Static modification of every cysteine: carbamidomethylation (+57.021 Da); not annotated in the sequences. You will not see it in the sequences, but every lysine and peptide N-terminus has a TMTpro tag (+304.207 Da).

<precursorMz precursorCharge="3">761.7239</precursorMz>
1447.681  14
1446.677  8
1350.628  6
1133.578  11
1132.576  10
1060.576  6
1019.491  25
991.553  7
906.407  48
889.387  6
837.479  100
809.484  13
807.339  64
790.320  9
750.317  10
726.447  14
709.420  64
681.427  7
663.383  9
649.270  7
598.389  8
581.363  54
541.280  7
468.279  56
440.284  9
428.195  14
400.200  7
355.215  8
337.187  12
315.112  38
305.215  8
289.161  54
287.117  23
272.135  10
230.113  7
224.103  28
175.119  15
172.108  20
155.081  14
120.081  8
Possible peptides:
- YLQQPGCLLVGTNMDNR (very high)
Modified residues: only the fixed ones; Precursor error: +1.2 ppm; Explained intensity: 80%; Organism: Homo sapiens; Neutral mass: 2282.150 Da; Order not fixed by the main ion series: P5-G6, N13-D15
What each peak is: b4 837.479, b3 709.420, y7 807.339, b1 468.279, b2 581.363, y2 289.161, y8 906.407, int. PGC 315.112, y9 1019.491, y1 175.119, int. PGCL 428.195, int. PG 155.081, a4 809.484, b7-H2O 1133.578, y6 750.317, y2-NH3 272.135, y10 1132.576, a1 440.284, y7-NH3 790.320, y13 1446.677, whole tag 305.215, a3 681.427, b6 991.553, y5 649.270, int. PGCLL 541.280, y8-NH3 889.387

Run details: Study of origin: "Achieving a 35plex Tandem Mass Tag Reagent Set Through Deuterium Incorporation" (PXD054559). The sample comes from Homo sapiens. Recorded for this sample: material: cells. The proteins were cleaved with trypsin. The fragments were produced by HCD.